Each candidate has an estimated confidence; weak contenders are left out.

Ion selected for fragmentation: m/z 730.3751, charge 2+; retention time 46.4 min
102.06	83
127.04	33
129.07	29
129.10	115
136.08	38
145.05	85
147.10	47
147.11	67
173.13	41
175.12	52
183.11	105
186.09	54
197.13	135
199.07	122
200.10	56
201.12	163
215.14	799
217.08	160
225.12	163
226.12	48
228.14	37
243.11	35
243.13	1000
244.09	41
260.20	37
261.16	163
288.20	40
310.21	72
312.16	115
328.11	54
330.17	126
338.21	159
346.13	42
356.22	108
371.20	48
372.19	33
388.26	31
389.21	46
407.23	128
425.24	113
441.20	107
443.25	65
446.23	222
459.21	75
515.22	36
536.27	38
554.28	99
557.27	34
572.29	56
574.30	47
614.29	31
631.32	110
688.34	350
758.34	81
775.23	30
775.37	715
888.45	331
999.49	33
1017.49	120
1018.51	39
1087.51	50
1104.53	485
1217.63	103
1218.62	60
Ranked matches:
* ELISEISGGQGQNK	99%
Modified residues: none | Chemical formula: C60H102N18O24 | Mass error: +2.9 ppm | Intensity explained: 78% | Backbone bonds with an ion: 12 of 13 | Observed mass: 1458.736 Da | Order not shown by the fragments: E1-L2
Fragment ions: 102.06 = a(1), 129.10 = y(1)-H2O, 147.11 = y(1), 173.13 = internal-IS-CO, 183.11 = internal-IS-H2O, 186.09 = internal-GQ, 199.07 = internal-SE-H2O, 201.12 = internal-IS, 215.14 = a(2), 217.08 = internal-SE, 225.12 = b(2)-H2O, 243.11 = internal-QN, 243.13 = b(2), 261.16 = y(2), 338.21 = b(3)-H2O, 356.22 = b(3), 371.20 = y(3)-H2O, 372.19 = y(3)-NH3, 389.21 = y(3), 425.24 = b(4)-H2O, 443.25 = b(4), 446.23 = y(4), 554.28 = b(5)-H2O, 557.27 = y(5)-NH3, 572.29 = b(5), 574.30 = y(5), 614.29 = y(6)-NH3, 631.32 = y(6), 688.34 = y(7), 758.34 = y(8)-NH3, 775.37 = y(8), 888.45 = y(9), 999.49 = y(10)-H2O, 1017.49 = y(10), 1104.53 = y(11)

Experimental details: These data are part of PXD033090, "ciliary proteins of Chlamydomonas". Organism(s): Chlamydomonas reinhardtii. Experimental condition: strain: 21gr (CC-1690, mt+); genotype: wild type; material: cilia. enzyme=trypsin. Note that the data were acquired on Q Exactive HF with HCD fragmentation.